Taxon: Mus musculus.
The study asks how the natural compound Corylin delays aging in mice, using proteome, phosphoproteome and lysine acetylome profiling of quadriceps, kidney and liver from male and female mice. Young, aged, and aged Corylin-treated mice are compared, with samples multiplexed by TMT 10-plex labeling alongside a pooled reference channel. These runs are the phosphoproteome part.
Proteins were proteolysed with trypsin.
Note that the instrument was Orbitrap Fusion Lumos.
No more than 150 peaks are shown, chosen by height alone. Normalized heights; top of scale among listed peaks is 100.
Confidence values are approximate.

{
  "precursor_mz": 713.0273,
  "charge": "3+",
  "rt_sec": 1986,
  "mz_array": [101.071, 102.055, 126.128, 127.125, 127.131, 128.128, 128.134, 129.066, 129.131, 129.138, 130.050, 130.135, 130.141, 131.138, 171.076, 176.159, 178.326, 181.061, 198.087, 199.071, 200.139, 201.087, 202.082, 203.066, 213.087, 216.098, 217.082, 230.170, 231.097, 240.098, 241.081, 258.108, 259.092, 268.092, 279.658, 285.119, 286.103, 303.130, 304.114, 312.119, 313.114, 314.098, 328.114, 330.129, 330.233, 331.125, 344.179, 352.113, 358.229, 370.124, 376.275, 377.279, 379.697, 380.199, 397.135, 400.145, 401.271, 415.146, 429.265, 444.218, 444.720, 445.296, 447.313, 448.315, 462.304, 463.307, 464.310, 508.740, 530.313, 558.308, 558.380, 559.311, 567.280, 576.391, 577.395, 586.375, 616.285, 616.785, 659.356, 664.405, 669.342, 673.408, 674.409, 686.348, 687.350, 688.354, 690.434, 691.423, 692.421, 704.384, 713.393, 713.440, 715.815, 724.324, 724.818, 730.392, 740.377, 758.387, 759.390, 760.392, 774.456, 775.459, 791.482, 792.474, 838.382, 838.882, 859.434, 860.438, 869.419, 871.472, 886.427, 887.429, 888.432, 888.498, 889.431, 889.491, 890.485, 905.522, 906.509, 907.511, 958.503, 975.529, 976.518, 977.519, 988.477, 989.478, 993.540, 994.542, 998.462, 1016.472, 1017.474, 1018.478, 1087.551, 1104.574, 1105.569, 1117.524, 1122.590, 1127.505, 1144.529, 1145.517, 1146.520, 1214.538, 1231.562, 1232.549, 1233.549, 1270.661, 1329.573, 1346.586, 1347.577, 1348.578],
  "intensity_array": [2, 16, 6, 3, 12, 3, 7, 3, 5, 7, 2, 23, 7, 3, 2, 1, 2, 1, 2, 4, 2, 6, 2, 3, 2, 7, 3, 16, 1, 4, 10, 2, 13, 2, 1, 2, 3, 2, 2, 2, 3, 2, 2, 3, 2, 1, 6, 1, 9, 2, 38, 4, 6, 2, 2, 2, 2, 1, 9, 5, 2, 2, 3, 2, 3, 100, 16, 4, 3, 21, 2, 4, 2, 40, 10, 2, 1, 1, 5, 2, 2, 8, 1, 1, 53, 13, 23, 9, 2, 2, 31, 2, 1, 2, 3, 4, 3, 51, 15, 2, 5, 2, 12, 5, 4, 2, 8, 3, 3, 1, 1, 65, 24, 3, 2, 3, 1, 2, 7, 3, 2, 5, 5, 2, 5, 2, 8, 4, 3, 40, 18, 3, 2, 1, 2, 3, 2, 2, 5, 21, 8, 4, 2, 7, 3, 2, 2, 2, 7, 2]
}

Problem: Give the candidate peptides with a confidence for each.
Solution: [+229.1629]-QAEEAEEQSN[+0.9840]TNLSK[+229.1629] (probable)

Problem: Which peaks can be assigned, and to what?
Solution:
mz,ion
101.071,Imm-Q
102.055,Imm-E
126.128,reporter ion
127.125,reporter ion
127.131,reporter ion
128.128,reporter ion
128.134,reporter ion
129.131,reporter ion
129.138,reporter ion
130.135,reporter ion
130.141,reporter ion
131.138,reporter ion
198.087,int QS-H2O
199.071,int N[+0.9840]T-H2O
201.087,int AE
203.066,int SN[+0.9840]
216.098,int QS
217.082,int N[+0.9840]T
230.170,tag ion
231.097,int EE-CO
240.098,int EQ-H2O
241.081,int EE-H2O
258.108,int EQ
259.092,int EE
286.103,int SN[+0.9840]T-H2O
304.114,int SN[+0.9840]T
312.119,int AEE-H2O
313.114,int QSN[+0.9840]-H2O
330.129,int AEE
330.233,a1
331.125,int QSN[+0.9840]
358.229,b1
376.275,y1
377.279,y1 isotope
401.271,a2
429.265,b2
445.296,y2-H2O
463.307,y2
464.310,y2 isotope
530.313,a3
558.308,b3
558.380,y3-H2O
559.311,b3 isotope
576.391,y3
577.395,y3 isotope
659.356,a4
669.342,b4-H2O
673.408,y4-NH3
674.409,y4-NH3 isotope
687.350,b4
688.354,b4 isotope
690.434,y4
730.392,a5
740.377,b5-H2O
758.387,b5
759.390,b5 isotope
760.392,b5 2nd isotope
774.456,y5-NH3
775.459,y5-NH3 isotope
791.482,y5
859.434,a6
860.438,a6 isotope
869.419,b6-H2O
887.429,b6
888.432,b6 isotope
888.498,y6-H2O
889.431,b6 2nd isotope
906.509,y6
907.511,y6 isotope
975.529,y7-H2O
976.518,y7-NH3
977.519,y7-NH3 isotope
988.477,a7
989.478,a7 isotope
993.540,y7
994.542,y7 isotope
998.462,b7-H2O
1016.472,b7
1017.474,b7 isotope
1018.478,b7 2nd isotope
1104.574,y8-NH3
1105.569,y8-NH3 isotope
1127.505,b8-NH3
1144.529,b8
1214.538,b9-NH3
1231.562,b9
1329.573,b10-NH3
1346.586,b10

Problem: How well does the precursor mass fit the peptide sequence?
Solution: The error is +0.6 ppm, given a calculated m/z of 713.0269.

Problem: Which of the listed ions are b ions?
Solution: b1, b2, b3, b4, b5, b6, b7, b8, b9 and b10.

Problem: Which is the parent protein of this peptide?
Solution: Myosin-2 (Myh2, G3UW82), residues 1888 to 1902.